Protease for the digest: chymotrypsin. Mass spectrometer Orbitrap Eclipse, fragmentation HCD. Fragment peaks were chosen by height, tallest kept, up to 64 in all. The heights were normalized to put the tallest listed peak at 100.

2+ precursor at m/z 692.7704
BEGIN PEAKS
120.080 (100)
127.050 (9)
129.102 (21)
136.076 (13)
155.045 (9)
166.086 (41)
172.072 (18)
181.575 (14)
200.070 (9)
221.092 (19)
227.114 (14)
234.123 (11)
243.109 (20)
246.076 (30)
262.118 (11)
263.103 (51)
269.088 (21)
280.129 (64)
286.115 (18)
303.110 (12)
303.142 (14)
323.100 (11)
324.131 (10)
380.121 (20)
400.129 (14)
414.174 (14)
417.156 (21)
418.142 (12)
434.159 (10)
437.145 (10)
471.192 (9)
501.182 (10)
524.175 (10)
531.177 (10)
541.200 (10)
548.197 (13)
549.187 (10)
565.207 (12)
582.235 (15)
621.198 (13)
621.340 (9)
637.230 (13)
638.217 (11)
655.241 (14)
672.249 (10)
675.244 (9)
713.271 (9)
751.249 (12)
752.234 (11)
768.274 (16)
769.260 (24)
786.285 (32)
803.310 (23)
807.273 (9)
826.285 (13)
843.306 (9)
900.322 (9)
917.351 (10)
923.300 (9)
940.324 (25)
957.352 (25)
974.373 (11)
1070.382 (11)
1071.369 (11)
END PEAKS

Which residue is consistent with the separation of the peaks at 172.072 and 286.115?
The peaks are 114.043 apart, matching asparagine (N) with residue mass 114.043.

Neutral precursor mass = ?
1383.526 Da, obtained as 2 × (m/z − 1.00728).

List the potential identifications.
GNNQGSNMGGGMNF [almost certain]

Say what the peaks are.
120.08: imm F; 280.13: y2; 263.10: y2-NH3; 166.09: y1; 786.29: b8-NH3; 957.35: b11-NH3; 803.31: b8; 269.09: b3-NH3; 243.11: int(NQ); 286.12: b3; 172.07: b2; 582.24: y6; 414.17: b4; 655.24: b7-NH3; 303.11: int(NMG); 565.21: y6-NH3; 974.37: b11; 262.12: y2-H2O; 541.20: b6-NH3; 917.35: b10; 155.05: b2-NH3; 900.32: b10-NH3; 843.31: b9-NH3; 713.27: y7; 471.19: b5

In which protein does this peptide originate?
TAR DNA-binding protein 43 (TARDBP, Q13148), residues 300 to 313.

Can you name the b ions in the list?
b2, b3, b4, b5, b8, b10 and b11.

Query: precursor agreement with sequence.
Error -2.4 ppm vs. calculated m/z 692.7721.